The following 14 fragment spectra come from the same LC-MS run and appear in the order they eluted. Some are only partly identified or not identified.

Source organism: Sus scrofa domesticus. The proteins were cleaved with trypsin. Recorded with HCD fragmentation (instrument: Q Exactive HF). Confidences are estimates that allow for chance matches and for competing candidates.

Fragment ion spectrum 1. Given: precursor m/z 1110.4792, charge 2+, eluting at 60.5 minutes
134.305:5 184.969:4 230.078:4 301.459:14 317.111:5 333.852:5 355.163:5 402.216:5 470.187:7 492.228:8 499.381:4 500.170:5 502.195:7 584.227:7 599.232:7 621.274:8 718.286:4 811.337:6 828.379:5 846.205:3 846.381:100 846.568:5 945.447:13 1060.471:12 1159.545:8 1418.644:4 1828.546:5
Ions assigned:
mz,ion
492.228,y4
621.274,y5 +E
846.381,y7 +PQ
945.447,y8 +V
1060.471,y9 +D
1159.545,y10 +V
584.227,b6-NH3
230.078,DN internal
317.111,NSD internal
355.163,PQE internal
470.187,PQED internal
599.232,PQEDE internal
Possible identities:
  VNSDNAESENVDVPQEDETK picked at isotope +1	0.60
  VNSDNAESEN(+0.98)VDVPQEDETK	0.15
  VN(+0.98)SDNAESENVDVPQEDETK	0.05
  VNSDN(+0.98)AESENVDVPQEDETK	0.05
Either deamidation, or the instrument picked a heavier isotope.
Protein: Interleukin enhancer binding factor 3, 90kDa (ILF3, A0A0B8RSR5); Observed mass: 2218.944 Da (M+1 peak)

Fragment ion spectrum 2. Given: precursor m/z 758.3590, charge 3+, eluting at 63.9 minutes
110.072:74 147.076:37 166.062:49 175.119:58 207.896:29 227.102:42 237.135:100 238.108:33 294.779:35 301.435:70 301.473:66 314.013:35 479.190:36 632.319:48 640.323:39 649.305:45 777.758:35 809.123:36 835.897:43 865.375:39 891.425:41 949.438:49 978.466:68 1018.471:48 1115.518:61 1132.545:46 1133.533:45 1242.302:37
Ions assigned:
mz,ion
175.119,y1 +R
632.319,y5
978.466,y9
1132.545,y11 +GP
1018.471,y19²⁺
237.135,b2 +VH
1115.518,y11-NH3
110.072,imm. H
Possible identities:
  VHC(+57.02)ISTHGTFGPSSTAC(+57.02)LPSR picked at isotope +1	0.90
Observed mass: 2272.055 Da (M+1 peak)

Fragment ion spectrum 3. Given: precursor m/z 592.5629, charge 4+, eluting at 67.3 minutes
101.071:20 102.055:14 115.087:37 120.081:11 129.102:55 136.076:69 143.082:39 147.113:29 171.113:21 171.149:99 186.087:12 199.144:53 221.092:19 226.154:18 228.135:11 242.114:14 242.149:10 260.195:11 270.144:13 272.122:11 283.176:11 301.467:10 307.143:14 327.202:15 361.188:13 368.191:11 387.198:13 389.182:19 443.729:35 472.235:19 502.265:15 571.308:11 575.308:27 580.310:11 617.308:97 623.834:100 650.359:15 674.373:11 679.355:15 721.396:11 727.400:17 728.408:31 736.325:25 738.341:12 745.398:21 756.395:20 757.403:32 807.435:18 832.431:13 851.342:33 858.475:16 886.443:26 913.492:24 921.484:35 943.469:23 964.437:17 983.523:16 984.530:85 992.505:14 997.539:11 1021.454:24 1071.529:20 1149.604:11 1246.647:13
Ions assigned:
mz,ion
147.113,y1 +K
617.308,y6
745.398,y7 +K
858.475,y8 +L
1149.604,y11 +SGF
575.308,y11²⁺
1246.647,y12 +P
623.834,y12²⁺
143.082,b2 +AA
272.122,b3 +E
807.435,b9
921.484,b10 +N
992.505,b11 +A
129.102,y1-H2O
679.355,y13-NH3²⁺
115.087,a2
242.114,PSG internal
283.176,GPK internal
368.191,PVGN internal
389.182,PSGF internal
502.265,PSGFL internal
101.071,imm. Q
102.055,imm. E
120.081,imm. F
Possible identities:
  AAEGPKPVGNAQPSGFLKPMGNAK picked at isotope +1	0.90
Observed mass: 2366.222 Da (M+1 peak)

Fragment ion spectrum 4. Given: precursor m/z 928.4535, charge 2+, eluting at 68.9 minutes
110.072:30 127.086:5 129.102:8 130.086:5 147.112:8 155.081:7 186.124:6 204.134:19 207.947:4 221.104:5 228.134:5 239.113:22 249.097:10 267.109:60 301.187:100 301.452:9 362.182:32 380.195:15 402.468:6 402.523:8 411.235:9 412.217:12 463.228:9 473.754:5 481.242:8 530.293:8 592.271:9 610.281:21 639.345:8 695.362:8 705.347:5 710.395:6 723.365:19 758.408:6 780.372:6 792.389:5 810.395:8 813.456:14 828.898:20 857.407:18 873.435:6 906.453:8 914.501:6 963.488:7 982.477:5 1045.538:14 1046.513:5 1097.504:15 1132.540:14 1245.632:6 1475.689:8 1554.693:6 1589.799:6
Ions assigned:
mz,ion
147.112,y1 +K
204.134,y2 +G
301.187,y3 +P
530.293,y5 +TQ
758.408,y7 +VE
873.435,y8 +D
1132.540,y11 +STA
1245.632,y12 +I
267.109,b2 +HE
380.195,b3 +L
481.242,b4 +T
610.281,b5 +E
723.365,b6 +I
810.395,b7 +S
982.477,b9 +TA
1097.504,b10 +D
129.102,y1-H2O
130.086,y1-NH3
186.124,y2-H2O
411.235,y4-H2O
412.217,y4-NH3
249.097,b2-H2O
362.182,b3-H2O
463.228,b4-H2O
592.271,b5-H2O
705.347,b6-H2O
792.389,b7-H2O
239.113,a2
127.086,PG-CO internal
155.081,PG internal
110.072,imm. H
Possible identities:
  HELTEISTADVETQPGK picked at isotope +1	0.99
Protein: PDZ domain-containing protein (A0A8D1PL61); Observed mass: 1854.892 Da (M+1 peak)

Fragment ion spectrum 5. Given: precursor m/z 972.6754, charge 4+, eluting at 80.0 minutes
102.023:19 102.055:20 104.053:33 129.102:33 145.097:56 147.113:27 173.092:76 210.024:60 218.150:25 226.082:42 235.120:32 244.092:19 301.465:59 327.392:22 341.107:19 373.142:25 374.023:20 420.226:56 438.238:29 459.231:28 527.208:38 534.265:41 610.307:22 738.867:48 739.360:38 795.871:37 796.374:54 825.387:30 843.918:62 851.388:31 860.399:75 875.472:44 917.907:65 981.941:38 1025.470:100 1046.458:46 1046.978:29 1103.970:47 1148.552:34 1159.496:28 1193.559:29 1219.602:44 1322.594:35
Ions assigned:
mz,ion
147.113,y1 +K
218.150,y2 +A
420.226,y4 +AM
875.472,y8
438.238,y8²⁺
1148.552,y11 +SAD
1219.602,y12 +A
610.307,y12²⁺
738.867,y15²⁺ +GAE
795.871,y16²⁺ +N
860.399,y17²⁺ +E
917.907,y18²⁺ +D
981.941,y19²⁺ +Q
1046.458,y20²⁺ +E
1103.970,y21²⁺ +D
173.092,b2 +TA
825.387,b8
1025.470,b10 +AE
1193.559,b12 +PA
1322.594,b13 +E
129.102,y1-H2O
851.388,y17-H2O²⁺
1159.496,y22-NH3²⁺
145.097,a2
226.082,EN-H2O internal
235.120,PH internal
244.092,EN internal
527.208,PAEND internal
534.265,PHVAE internal
102.055,imm. E
104.053,imm. M
796.374,y16²⁺ 13C
Possible identities:
  TAMSTPHVAEPAENDQDEQDENGAEASADLRADAMAK picked at isotope +2	0.95
Protein: Moesin (MSN, A0A287AK19); Observed mass: 3886.672 Da (M+2 peak)

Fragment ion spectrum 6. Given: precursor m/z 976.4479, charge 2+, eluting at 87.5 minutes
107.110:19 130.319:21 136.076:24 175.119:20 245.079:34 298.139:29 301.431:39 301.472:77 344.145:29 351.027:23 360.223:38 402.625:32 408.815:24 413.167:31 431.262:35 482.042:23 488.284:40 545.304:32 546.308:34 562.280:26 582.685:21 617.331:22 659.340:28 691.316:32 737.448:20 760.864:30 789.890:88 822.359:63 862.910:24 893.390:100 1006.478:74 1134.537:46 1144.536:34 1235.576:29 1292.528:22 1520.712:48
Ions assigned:
mz,ion
175.119,y1 +R
562.280,y4 +C(+57.02)VQ
691.316,y5 +E
822.359,y6 +M
893.390,y7 +A
1006.478,y8 +L
1134.537,y9 +Q
1235.576,y10 +T
1520.712,y13 +PST
760.864,y13²⁺
245.079,b2 +ED
344.145,b3 +V
413.167,b4-H2O
Possible identities:
  EDVSPSTTQLAMEC(+57.02)VQR picked at isotope +1	0.99
Observed mass: 1950.881 Da (M+1 peak)

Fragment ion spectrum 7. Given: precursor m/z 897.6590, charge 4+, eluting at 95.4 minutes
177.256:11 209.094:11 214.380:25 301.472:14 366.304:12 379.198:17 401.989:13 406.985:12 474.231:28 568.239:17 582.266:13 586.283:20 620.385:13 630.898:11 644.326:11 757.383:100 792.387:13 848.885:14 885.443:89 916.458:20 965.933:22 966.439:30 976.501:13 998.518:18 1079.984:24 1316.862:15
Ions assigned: no ion series assigned
Possible identities: none found
Observed mass: 3586.607 Da

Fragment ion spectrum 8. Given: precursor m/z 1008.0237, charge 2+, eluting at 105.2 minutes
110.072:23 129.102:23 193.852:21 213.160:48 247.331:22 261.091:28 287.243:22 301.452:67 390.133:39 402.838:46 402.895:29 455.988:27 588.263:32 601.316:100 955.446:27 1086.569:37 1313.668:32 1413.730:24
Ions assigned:
mz,ion
601.316,y5
1086.569,y9
213.160,b2 +IV
1413.730,b12
129.102,y1-H2O
390.133,MEE internal
Possible identities:
  IVMEEVVQLEKDPDLEK picked at isotope +1	0.60
  something unlisted	0.40
Observed mass: 2014.033 Da (M+1 peak)

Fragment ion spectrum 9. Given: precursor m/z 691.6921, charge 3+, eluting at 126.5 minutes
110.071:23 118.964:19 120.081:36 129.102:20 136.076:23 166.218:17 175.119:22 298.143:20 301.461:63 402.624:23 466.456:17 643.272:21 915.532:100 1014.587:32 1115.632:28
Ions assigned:
mz,ion
175.119,y1 +R
915.532,y8
1014.587,y9 +V
1115.632,y10 +T
643.272,b7
Possible identities:
  QSGGSPEASGVTVSDIQALIR picked at isotope +1	0.90
Protein: 26S proteasome non-ATPase regulatory subunit 9 (PSMD9, A0A8D0VEC5); Observed mass: 2072.054 Da (M+1 peak)

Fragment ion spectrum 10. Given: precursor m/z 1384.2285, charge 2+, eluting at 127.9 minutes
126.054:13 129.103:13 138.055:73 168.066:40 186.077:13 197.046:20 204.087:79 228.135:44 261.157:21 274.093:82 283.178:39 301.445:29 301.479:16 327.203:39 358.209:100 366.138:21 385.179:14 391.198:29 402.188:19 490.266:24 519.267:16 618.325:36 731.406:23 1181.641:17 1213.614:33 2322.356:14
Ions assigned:
mz,ion
261.157,y2 +NK
358.209,y3 +P
1213.614,y12
228.135,b2 +VQ
327.203,b3 +V
490.266,b4 +Y
618.325,b5 +Q
731.406,b6 +I
129.103,y1-H2O
283.178,PGK internal
391.198,QVY internal
Possible identities:
  VQVYQIPGKPDIVDPASELMAGVPNK picked at isotope +2	0.90
Observed mass: 2766.442 Da (M+2 peak)

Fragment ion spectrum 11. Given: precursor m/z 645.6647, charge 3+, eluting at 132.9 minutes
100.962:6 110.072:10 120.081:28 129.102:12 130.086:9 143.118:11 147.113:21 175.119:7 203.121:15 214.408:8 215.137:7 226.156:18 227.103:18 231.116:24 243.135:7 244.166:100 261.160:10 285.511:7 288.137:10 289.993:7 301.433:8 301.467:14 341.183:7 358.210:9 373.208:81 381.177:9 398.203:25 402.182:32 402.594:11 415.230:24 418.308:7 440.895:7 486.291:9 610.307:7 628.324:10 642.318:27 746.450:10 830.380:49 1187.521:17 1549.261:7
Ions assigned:
mz,ion
147.113,y1 +K
373.208,y3 +PE
486.291,y4 +I
746.450,y6 +LF
642.318,b5
830.380,b7 +MG
129.102,y1-H2O
130.086,y1-NH3
358.210,FIP internal
120.081,imm. F
Possible identities:
  ERLQDMGLEDLFIPEK picked at isotope +2	0.90
Protein: Antithrombin-III (Q7M364); Observed mass: 1933.972 Da (M+2 peak)

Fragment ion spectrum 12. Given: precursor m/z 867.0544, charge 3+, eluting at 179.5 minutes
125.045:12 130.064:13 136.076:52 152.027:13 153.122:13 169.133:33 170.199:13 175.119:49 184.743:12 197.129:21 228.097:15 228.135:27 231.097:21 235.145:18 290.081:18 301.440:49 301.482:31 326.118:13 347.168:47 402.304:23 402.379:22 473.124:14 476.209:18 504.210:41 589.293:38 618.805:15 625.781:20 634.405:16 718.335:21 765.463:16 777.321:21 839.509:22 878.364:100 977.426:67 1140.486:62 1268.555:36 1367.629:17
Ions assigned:
mz,ion
175.119,y1 +R
347.168,y3 +GD
476.209,y4 +E
589.293,y5 +L
718.335,y6 +E
878.364,y7 +C(+57.02)
977.426,y8 +V
1140.486,y9 +Y
1268.555,y10 +Q
1367.629,y11 +V
625.781,y10-H2O²⁺
231.097,a2
169.133,PV-CO internal
197.129,PV internal
228.135,VQ internal
290.081,C(+57.02)E internal
504.210,PGAYD internal
136.076,imm. Y
Possible identities:
  EEPGAYDWSPVVQYVC(+57.02)ELEGDR picked at isotope +1	0.90
Protein: Indolethylamine N-methyltransferase (INMT, A0A8D1XEC3); Observed mass: 2598.141 Da (M+1 peak)

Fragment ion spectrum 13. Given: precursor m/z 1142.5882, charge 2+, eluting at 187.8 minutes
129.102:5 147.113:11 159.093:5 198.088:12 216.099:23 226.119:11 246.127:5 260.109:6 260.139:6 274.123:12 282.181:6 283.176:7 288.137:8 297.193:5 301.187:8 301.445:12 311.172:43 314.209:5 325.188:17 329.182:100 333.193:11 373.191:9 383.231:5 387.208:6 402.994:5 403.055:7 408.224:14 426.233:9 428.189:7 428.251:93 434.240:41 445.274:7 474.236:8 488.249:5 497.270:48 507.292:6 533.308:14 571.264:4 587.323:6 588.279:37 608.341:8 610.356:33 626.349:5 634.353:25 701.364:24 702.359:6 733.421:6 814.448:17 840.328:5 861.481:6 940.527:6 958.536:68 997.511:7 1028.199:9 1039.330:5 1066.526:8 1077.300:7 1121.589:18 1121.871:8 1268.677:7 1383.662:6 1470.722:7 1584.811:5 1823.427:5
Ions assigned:
mz,ion
147.113,y1 +K
333.193,y2 +W
434.240,y3 +T
533.308,y4 +V
634.353,y5 +T
733.421,y6 +V
861.481,y8 +GA
958.536,y9 +P
1121.589,y10 +Y
1268.677,y11 +F
1470.722,y13 +SD
216.099,b2 +(+43.01)-AT
329.182,b3 +L
428.251,b4 +V
588.279,b5 +C(+57.02)
701.364,b6 +L
814.448,b7 +I
129.102,y1-H2O
940.527,y9-H2O
198.088,b2-H2O
311.172,b3-H2O
301.187,a3
226.119,PGA internal
246.127,C(+57.02)L-CO internal
274.123,C(+57.02)L internal
314.209,TLV internal
325.188,PGAV internal
373.191,LVC(+57.02) internal
387.208,C(+57.02)LI internal
426.233,PGAVT internal
474.236,TLVC(+57.02) internal
488.249,TVTW internal
159.093,imm. W
Possible identities:
  (+43.01)-ATLVC(+57.02)LISDFYPGAVTVTWK	0.90
Observed mass: 2283.162 Da

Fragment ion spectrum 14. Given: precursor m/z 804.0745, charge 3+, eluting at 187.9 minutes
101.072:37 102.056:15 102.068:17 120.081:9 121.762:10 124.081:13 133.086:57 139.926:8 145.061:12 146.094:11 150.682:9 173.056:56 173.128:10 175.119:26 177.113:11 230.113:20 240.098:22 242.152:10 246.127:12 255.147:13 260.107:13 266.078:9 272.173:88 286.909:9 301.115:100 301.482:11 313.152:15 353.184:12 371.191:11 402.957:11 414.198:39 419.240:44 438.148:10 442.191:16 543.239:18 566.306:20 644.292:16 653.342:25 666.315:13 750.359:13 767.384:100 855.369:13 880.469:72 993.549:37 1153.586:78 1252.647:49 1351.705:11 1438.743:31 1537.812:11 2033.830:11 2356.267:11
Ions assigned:
mz,ion
175.119,y1 +R
272.173,y2 +P
419.240,y3 +F
566.306,y4 +F
653.342,y5 +S
767.384,y6 +N
880.469,y7 +L
993.549,y8 +L
1153.586,y9 +C(+57.02)
1252.647,y10 +V
1351.705,y11 +V
1438.743,y12 +S
1537.812,y13 +V
173.056,b1 +(+43.01)-E
301.115,b2 +Q
414.198,b3 +L
543.239,b4 +E
644.292,b5 +T
255.147,y2-NH3
750.359,y6-NH3
855.369,b7-H2O
145.061,a1
230.113,TQ internal
260.107,VC(+57.02) internal
353.184,QLE-H2O internal
371.191,QLE internal
101.072,imm. Q
102.056,imm. E
120.081,imm. F
Possible identities:
  (+43.01)-EQLETQTVSVVC(+57.02)LLNSFFPR	0.90
Observed mass: 2409.202 Da